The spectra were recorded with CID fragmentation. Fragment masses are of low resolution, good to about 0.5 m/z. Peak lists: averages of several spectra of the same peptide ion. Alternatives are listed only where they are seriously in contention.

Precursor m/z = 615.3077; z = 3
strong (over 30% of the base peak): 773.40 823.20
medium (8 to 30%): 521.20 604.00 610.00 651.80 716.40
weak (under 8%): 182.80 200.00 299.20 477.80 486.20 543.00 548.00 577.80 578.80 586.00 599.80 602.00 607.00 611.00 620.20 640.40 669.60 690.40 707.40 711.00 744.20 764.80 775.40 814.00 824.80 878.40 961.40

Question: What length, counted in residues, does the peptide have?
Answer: Residues: 15.

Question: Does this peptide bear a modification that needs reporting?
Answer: No, nothing to report.

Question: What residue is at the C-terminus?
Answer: Residue: arginine (R).

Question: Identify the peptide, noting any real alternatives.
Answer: AQVDEFLSWQHTNIR
Probability: 0.99

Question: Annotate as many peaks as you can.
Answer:
* 200.00 = b2
* 299.20 = b3
* 486.20 = y4-NH3
* 521.20 = y8 2+
* 577.80 = y9 2+
* 640.40 = y5
* 651.80 = y10 2+
* 690.40 = b6
* 773.40 = y12 2+
* 814.00 = y13-H2O 2+
* 823.20 = y13 2+

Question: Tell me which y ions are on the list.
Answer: y5, y8, y9, y10, y12 and y13.

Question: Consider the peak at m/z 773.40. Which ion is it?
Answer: The ion y12 2+ gives the peak at m/z 773.40; it corresponds to the last 12 residues (DEFLSWQHTNIR), charge 2+.